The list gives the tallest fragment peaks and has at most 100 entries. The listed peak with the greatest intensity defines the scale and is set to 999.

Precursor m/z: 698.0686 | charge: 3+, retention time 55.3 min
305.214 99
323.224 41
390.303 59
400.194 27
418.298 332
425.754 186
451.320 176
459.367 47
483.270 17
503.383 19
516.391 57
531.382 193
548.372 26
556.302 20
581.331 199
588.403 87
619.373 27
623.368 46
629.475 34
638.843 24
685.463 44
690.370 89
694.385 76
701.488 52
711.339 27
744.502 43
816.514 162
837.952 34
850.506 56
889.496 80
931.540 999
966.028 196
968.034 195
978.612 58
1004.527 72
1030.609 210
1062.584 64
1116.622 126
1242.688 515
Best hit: [+304.2071]-LIGIDDVPDARGDK[+304.2071]
Est. probability: 99%
Mass error: +0.9 ppm
Explained intensity: 74%
Bonds covered: 11 of 13
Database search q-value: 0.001
Source protein: Disabled homolog 2 (DAB2, P98082)
Precursor neutral mass: 2091.184 Da
Explained peaks:
y1: 451.320
y3: 623.368
y5: 850.506
y5++: 425.754
y6++: 483.270
y7: 1062.584
y8++: 581.331
y9++: 638.843
y13++: 837.952
b1: 418.298
b2: 531.382
b3: 588.403
b4: 701.488
b5: 816.514
b6: 931.540
b7: 1030.609
b9: 1242.688
a1: 390.303
a2: 503.383
int. DARG: 400.194
cleaved tag: 305.214

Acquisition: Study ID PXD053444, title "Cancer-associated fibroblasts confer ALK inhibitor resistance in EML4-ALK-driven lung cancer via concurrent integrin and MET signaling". The sample originates from Homo sapiens. The sample: run type: fraction series; extract: whole proteome (no phospho-enrichment); tmt channels: vehicle (DMSO) or ALK inhibitor (AL1), monoculture or coculture with fibroblasts, 4 replicates each; fraction: 14. Digestion: trypsin. The experiment used Q Exactive as its mass spectrometer.